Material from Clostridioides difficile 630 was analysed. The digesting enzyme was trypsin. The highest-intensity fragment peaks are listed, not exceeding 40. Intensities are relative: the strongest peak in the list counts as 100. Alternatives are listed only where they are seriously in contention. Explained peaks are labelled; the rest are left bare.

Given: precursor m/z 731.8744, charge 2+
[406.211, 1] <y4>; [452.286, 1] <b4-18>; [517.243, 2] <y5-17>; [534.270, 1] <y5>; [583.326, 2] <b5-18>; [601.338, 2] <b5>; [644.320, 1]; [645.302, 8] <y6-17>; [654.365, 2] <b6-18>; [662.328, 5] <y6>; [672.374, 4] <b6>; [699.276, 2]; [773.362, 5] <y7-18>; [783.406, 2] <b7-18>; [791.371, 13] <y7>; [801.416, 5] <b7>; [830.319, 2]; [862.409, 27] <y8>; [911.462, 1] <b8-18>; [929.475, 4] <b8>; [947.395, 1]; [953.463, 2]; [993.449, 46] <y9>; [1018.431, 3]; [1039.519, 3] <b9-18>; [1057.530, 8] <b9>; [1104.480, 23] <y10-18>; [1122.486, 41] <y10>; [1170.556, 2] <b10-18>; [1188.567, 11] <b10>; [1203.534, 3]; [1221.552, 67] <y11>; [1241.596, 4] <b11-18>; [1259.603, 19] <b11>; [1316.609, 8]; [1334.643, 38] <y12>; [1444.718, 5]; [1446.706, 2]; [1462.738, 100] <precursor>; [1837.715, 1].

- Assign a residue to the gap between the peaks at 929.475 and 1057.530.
  The peaks are 128.055 apart, matching glutamine (Q) with residue mass 128.059.

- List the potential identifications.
  * KLVEMAEQQMAGK (99%)

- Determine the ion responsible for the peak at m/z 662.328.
  Identity of m/z 662.328: y6 - the last 6 residues (QQMAGK), charge 1+.

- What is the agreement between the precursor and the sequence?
  Calc. m/z 731.8733, error +1.6 ppm.

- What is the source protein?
  Small, acid-soluble spore protein alpha (sspA, Q183C2), residues 58 to 70.

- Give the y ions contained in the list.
  y4, y5, y6, y7, y8, y9, y10, y11 and y12.